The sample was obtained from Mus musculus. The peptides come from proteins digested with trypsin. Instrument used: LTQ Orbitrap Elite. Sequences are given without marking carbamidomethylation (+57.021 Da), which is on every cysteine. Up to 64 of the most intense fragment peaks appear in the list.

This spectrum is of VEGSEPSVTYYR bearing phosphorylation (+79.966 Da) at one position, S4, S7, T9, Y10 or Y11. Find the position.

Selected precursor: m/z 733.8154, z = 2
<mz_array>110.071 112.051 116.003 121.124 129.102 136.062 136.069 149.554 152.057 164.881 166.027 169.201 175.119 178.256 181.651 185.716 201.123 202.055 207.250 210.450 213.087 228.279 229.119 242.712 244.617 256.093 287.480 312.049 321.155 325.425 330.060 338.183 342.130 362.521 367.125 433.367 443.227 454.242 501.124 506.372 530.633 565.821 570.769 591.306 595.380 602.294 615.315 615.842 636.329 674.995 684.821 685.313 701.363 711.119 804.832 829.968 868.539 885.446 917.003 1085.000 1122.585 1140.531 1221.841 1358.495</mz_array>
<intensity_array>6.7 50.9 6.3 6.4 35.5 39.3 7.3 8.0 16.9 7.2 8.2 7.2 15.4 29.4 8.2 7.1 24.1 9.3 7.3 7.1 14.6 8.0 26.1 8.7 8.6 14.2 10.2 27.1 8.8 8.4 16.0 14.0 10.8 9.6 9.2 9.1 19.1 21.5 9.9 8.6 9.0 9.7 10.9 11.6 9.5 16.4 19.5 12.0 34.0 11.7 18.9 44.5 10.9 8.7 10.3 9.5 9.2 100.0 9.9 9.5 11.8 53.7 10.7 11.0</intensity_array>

y7^2 at 443.227 and y7 at 885.446: consistent with S4, not with S7. y7^2 at 443.227, y4 at 602.294 and y7 at 885.446 can be explained by S4 but not by T9. ion(s): y7^2 at 443.227, y4 at 602.294 and y7 at 885.446 | fits: S4 | does not fit: Y10. VEGS[+79.9663]EPSVTYYR, modified at S4.

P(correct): 99%
Assigned peaks: 885.45 = y7, 1140.53 = y10-98, 229.12 = b2, 201.12 = a2, 443.23 = y7^2, 684.82 = parent-98^2, 602.29 = y4, 175.12 = y1, 338.18 = y2, 570.77 = y10-98^2, 701.36 = y5, 321.16 = y2-17